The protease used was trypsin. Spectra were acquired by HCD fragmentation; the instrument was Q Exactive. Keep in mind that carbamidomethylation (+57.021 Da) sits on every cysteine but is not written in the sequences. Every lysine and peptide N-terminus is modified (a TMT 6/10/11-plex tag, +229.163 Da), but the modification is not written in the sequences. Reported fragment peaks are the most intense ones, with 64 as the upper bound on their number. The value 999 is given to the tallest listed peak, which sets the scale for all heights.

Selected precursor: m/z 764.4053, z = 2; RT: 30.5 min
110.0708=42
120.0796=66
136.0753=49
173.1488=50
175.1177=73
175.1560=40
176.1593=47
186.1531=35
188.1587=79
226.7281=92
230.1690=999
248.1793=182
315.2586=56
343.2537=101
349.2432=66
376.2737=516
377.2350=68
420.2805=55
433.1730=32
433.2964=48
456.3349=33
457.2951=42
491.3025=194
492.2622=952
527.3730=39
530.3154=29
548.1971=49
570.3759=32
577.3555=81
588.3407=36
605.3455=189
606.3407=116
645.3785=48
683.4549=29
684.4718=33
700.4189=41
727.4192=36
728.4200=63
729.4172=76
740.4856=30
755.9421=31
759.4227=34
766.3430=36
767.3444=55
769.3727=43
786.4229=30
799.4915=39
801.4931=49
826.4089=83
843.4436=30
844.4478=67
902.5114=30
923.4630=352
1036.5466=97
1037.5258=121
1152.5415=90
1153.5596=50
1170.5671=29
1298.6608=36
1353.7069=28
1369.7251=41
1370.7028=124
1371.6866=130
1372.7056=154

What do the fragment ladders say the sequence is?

A precursor at m/z 764.4053 with charge 2+ means a neutral mass of 1526.796 Da.

In the y series, reading runs from the C-terminus and begins at water plus a proton (19.018):
y1 376.2737: +357.2559 = K(+229.16)
y2 491.3025: +115.0288 = D
y(n) 826.4089: +335.1064 = a gap, not read here
y(n) 923.4630: +97.0541 = P
y(n) 1036.5466: +113.0836 = L/I
The whole peptide (MH+) lies 491.26 above the last y ion, matching a gap, perhaps D + F, or M + M, after taking off the terminal +229.16

Start at 1.007 (a proton) and follow the b series from the N-terminus:
b1 377.2350: +376.2277 = F with the terminal +229.16
b2 492.2622: +115.0272 = D
b3 605.3455: +113.0833 = L/I
b5 759.4227: +154.0772 = a gap, perhaps G + P
b7 1037.5258: +278.1031 = a gap, perhaps D + Y, or F + M
b8 1152.5415: +115.0157 = D
MH+ less water exceeds the last b ion by 357.25, corresponding to K(+229.16)

Given the precursor mass, the b ion at 759.4227 and the y ion at 826.4089 break bonds that are 57.02 apart: G

What the steps support is FDLPG[gap 278.1031]DK; they leave the rest open. I and L are not distinguished.

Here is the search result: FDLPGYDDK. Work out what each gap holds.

The gap of 278.1031 is YD, calculated 278.090.
The whole peptide comes to 1526.802 Da, against 1526.796 measured.

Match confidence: very high
Assignments:
y1 376.27
y2 491.30
y5 826.41
y6 923.46
y7 1036.55
b1 377.24
b2 492.26
b3 605.35
b5 759.42
b7 1037.53
b8 1152.54
a1 349.24
a3 577.36
internal PGYD 433.17
internal PGYDD 548.20
F immonium 120.08
Y immonium 136.08
intact tag 230.17
b3 isotope 606.34
b8 isotope 1153.56